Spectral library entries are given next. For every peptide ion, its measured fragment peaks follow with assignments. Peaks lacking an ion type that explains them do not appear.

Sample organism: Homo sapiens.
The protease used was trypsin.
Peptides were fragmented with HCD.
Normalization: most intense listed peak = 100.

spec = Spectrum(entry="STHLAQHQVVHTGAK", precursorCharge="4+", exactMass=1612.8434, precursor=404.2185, mz=np.array([101.07, 110.07, 129.10, 130.09, 147.11, 159.08, 161.09, 189.09, 218.15, 223.16, 239.11, 251.15, 257.14, 266.12, 275.17, 308.14, 326.15, 326.18, 357.20, 357.45, 376.22, 392.55, 399.72, 399.97, 411.24, 411.73, 430.24, 439.23, 450.25, 452.23, 466.24, 475.93, 488.77, 495.27, 501.76, 510.27, 513.28, 543.79, 551.29, 588.32, 612.35, 638.33, 644.86, 711.42, 839.47]), rel_int=np.array([10, 100, 20, 14, 13, 3, 15, 8, 4, 5, 6, 7, 6, 3, 10, 4, 7, 3, 8, 5, 21, 3, 11, 8, 9, 6, 6, 4, 6, 11, 3, 11, 10, 5, 7, 5, 11, 3, 6, 5, 9, 5, 4, 7, 4]), annotation=["Imm-Q", "Imm-H", "y(1)-H2O", "y(1)-NH3", "y(1)", "int. TG", "a(2)", "b(2)", "y(2)", "int. HL-CO", "int. TH", "int. HL", "y(5)^2", "int. QH", "y(3)", "b(3)-H2O", "b(3)", "y(9)^3", "y(13)^4", "y(13)^4 M+1", "y(4)", "y(11)^3", "p-H2O^4", "p-NH3^4", "y(8)-H2O^2", "y(8)-NH3^2", "y(12)^3", "b(4)", "int. HLAQ", "b(8)^2", "b(13)^3", "y(13)^3", "y(9)^2", "y(5)-H2O", "b(9)^2", "b(5)", "y(5)", "y(10)-H2O^2", "b(10)^2", "y(11)^2", "y(6)", "b(6)", "y(12)^2", "y(7)", "y(8)"])
Confidence in the match: almost certain

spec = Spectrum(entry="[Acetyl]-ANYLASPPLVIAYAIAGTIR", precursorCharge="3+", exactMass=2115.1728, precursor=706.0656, mz=np.array([136.08, 157.13, 175.12, 183.15, 185.13, 185.16, 195.11, 200.10, 207.11, 210.09, 211.14, 213.16, 228.10, 235.11, 271.18, 282.14, 306.14, 308.20, 310.21, 348.19, 363.17, 373.15, 391.16, 395.23, 407.27, 446.27, 487.22, 504.25, 517.31, 520.35, 575.28, 591.39, 630.39, 644.30, 662.31, 701.43, 727.94, 741.35, 864.49, 935.53, 1048.62, 1147.68, 1260.77, 1357.82]), rel_int=np.array([43, 8, 31, 9, 10, 12, 7, 6, 8, 12, 15, 9, 100, 13, 7, 7, 8, 34, 9, 6, 7, 6, 60, 8, 49, 39, 6, 21, 42, 16, 12, 10, 46, 12, 10, 53, 13, 6, 75, 67, 45, 13, 7, 17]), annotation=["Imm-Y", "int. LA-CO", "y(1)", "int. PL-CO", "int. LA", "int. LV-CO", "int. PP", "a(2)", "int. AY-CO", "b(2)-H2O", "int. PL", "int. LV", "b(2)", "int. AY", "y(2)-NH3", "int. SPP", "int. AYA", "int. PPL", "int. PLV", "int. YLA", "a(3)", "b(3)-H2O", "b(3)", "int. SPPL", "int. PPLV", "y(4)", "b(4)-NH3", "b(4)", "y(5)", "int. PPLVI", "b(5)", "int. PPLVIA", "y(6)", "b(6)-H2O", "b(6)", "y(7)", "y(14)^2", "b(7)-H2O", "y(8)", "y(9)", "y(10)", "y(11)", "y(12)", "y(13)"])
Confidence in the match: almost certain

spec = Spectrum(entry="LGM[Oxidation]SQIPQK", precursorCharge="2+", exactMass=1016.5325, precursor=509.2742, mz=np.array([101.07, 129.10, 130.09, 143.12, 147.11, 171.11, 198.12, 205.06, 216.10, 226.12, 242.15, 257.16, 258.14, 275.17, 318.15, 329.18, 354.21, 363.13, 372.22, 392.22, 405.18, 420.15, 424.22, 476.22, 485.31, 515.23, 533.24, 613.37, 628.31, 646.32, 700.40, 840.45, 847.43, 904.45]), rel_int=np.array([5, 24, 13, 6, 27, 15, 3, 6, 7, 20, 3, 3, 7, 9, 11, 3, 6, 5, 100, 3, 3, 3, 7, 3, 12, 3, 9, 5, 3, 3, 33, 17, 8, 31]), annotation=["Imm-Q", "y(1)-H2O", "y(1)-NH3", "a(2)", "y(1)", "b(2)", "int. PQ-CO", "int. GM[Oxidation]", "int. SQ", "int. PQ", "int. QI", "y(2)-H2O", "y(2)-NH3", "y(2)", "b(3)", "int. SQI", "y(3)-H2O", "int. M[Oxidation]SQ", "y(3)", "y(7)-CH4SO^2", "b(4)", "int. GM[Oxidation]SQ", "y(7)^2", "int. M[Oxidation]SQI", "y(4)", "b(5)-H2O", "b(5)", "y(5)", "b(6)-H2O", "b(6)", "y(6)", "y(8)-CH4SO", "y(7)", "y(8)"])
Confidence in the match: almost certain

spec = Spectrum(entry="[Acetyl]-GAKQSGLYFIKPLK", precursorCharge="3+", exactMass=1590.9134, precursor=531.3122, mz=np.array([101.07, 120.08, 129.10, 130.09, 136.08, 143.12, 147.11, 171.11, 183.15, 211.14, 216.10, 242.19, 258.14, 260.20, 271.18, 273.12, 281.16, 283.14, 299.17, 311.14, 339.24, 357.25, 373.25, 386.20, 424.22, 454.78, 467.33, 485.34, 571.28, 583.35, 598.43, 638.37, 638.87, 647.38, 666.36, 684.36, 745.50, 908.56, 1078.67, 1165.70]), rel_int=np.array([45, 61, 65, 20, 100, 34, 34, 10, 8, 9, 7, 10, 11, 6, 8, 6, 6, 9, 71, 13, 13, 85, 7, 9, 6, 18, 8, 32, 9, 16, 29, 22, 23, 6, 5, 7, 50, 33, 7, 10]), annotation=["Imm-Q", "Imm-F", "y(1)-H2O", "y(1)-NH3", "Imm-Y", "int. GL-CO", "y(1)", "int. GL", "int. PL-CO", "int. PL", "int. QS", "y(2)-H2O", "int. SGL", "y(2)", "a(3)", "int. QSG", "b(3)-H2O", "int. YF-CO", "b(3)", "int. YF", "y(3)-H2O", "y(3)", "y(6)^2", "int. QSGL", "b(8)^2", "y(7)^2", "y(4)-H2O", "y(4)", "b(6)", "y(10)^2", "y(5)", "y(11)-H2O^2", "y(11)-NH3^2", "y(11)^2", "b(7)-H2O", "b(7)", "y(6)", "y(7)", "y(9)", "y(10)"])
Confidence in the match: almost certain